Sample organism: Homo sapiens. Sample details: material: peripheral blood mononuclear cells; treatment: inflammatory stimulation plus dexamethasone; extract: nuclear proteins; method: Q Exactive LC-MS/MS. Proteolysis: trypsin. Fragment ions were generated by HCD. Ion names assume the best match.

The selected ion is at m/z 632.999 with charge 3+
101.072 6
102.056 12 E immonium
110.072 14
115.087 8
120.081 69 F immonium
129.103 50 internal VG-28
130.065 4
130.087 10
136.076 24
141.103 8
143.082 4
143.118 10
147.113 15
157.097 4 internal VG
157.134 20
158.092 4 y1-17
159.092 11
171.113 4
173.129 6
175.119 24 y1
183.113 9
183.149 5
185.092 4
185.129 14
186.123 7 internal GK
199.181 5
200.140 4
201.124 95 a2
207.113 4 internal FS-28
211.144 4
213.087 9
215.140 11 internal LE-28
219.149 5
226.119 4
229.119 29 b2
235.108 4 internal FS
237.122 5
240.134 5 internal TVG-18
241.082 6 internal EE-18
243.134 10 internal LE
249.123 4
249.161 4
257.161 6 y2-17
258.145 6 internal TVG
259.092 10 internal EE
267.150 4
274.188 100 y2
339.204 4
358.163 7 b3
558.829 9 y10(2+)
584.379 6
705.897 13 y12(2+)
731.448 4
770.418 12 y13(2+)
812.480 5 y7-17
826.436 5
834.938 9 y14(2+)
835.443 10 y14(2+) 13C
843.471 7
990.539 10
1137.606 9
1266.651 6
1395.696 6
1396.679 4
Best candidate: DLEEFFSTVGKVRDVR
How sure: 90%
Also possible: none
PTMs: none | Matched intensity: 65% | Source protein: RNA-binding protein 39 (RBM39, Q14498) | Location: 168-183 | Species: Homo sapiens | Observed mass: 1895.975 Da | Residues the ladder does not order: D1-L2, S7-D14